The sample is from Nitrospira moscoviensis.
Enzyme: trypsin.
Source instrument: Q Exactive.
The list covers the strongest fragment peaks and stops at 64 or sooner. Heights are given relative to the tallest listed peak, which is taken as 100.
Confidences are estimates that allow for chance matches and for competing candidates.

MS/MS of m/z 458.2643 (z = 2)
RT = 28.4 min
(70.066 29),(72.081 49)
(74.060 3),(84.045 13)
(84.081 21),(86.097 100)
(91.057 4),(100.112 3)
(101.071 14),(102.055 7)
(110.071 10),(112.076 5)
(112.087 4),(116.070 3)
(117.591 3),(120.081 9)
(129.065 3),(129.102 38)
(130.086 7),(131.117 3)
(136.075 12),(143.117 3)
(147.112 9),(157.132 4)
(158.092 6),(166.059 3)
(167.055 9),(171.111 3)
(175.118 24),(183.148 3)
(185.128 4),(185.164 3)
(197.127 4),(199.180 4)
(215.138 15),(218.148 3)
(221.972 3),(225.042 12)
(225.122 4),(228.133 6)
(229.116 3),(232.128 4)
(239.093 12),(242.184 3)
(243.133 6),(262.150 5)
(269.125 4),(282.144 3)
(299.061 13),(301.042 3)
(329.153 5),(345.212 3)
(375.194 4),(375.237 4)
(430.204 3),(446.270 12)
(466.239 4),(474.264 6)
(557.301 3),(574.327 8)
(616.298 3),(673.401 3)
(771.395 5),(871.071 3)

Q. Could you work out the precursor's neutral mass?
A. 914.514 Da [(m/z − 1.00728) × 2].

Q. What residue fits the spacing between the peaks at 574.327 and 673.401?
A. Observed difference: 99.074. Matching residue: valine (V). Residue mass: 99.068.

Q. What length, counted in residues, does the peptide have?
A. It has 8 residues.

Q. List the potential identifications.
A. {"ELVQAISR": "99%"}

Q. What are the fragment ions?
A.
imm(V)	72.081
imm(E-H2O)	84.045
imm(L/I)	86.097
imm(Q)	101.071
a1	102.055
imm(R-NH3)	112.087
internal AI-CO	157.132
y1-NH3	158.092
y1	175.118
internal AI	185.128
a2	215.138
b2-H2O	225.122
internal VQ	228.133
b2	243.133
y2	262.150
y3	375.237
y4	446.270
y5-NH3	557.301
y5	574.327
y6	673.401

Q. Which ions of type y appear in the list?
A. y1, y2, y3, y4, y5 and y6.